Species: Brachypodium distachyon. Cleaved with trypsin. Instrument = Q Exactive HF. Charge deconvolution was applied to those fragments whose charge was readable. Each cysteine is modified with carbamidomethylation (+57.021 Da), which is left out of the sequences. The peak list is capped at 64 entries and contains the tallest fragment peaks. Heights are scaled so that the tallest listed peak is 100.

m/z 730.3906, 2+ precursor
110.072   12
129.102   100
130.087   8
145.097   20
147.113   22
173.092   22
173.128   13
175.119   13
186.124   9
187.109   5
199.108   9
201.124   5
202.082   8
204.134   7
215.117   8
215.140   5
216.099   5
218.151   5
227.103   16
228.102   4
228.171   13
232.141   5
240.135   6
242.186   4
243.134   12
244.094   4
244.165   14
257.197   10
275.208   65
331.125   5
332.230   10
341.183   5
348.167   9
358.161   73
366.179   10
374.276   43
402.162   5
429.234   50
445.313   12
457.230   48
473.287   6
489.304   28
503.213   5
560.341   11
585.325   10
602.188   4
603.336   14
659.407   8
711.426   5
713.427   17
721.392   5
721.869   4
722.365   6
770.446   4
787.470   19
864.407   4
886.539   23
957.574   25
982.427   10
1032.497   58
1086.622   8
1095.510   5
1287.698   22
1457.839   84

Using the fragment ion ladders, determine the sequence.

With m/z 730.3906 and charge 2+, the precursor has a neutral mass of 1458.767 Da.

We read the y series from the C-terminus, starting from water plus a proton (19.018):
y1 147.113: +128.095 = K
y2 275.208: +128.095 = K
y3 332.230: +57.022 = G
y4 445.313: +113.083 = L/I
y5 560.341: +115.028 = D
y6 659.407: +99.066 = V
y7 787.470: +128.063 = Q
y8 886.539: +99.069 = V
y9 957.574: +71.035 = A
y10 1086.622: +129.048 = E
y12 1287.698: +201.076 = perhaps N + S (order unknown)
Beyond the last y ion, up to the whole peptide (MH+): 172.08 = perhaps A + T (order unknown)

b ions in order from the N-terminus, measured from a proton (1.007):
b2 173.092: +172.085 = perhaps A + T (order unknown)
b ion 503.213: +330.121 = an unresolved gap

The steps fix [172.085 Da][201.076 Da]EAVQVDLGKK, where a mass stands for residues that they leave open. Each L may be isoleucine.

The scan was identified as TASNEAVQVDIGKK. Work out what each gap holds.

172.085 = TA (calculated 172.085)
201.076 = SN (calculated 201.075)
Whole peptide: calculated 1458.768 Da, measured 1458.767.

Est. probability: 0.99
Peak annotations:
129.102: y1-18
130.087: y1-17
145.097: a2
147.113: y1
173.092: b2
257.197: y2-18
275.208: y2
331.125: SNE internal
332.230: y3
402.162: ASNE internal
445.313: y4
503.213: b5
560.341: y5
659.407: y6
721.392: precursor-18^2
770.446: y7-17
787.470: y7
886.539: y8
957.574: y9
1086.622: y10
1287.698: y12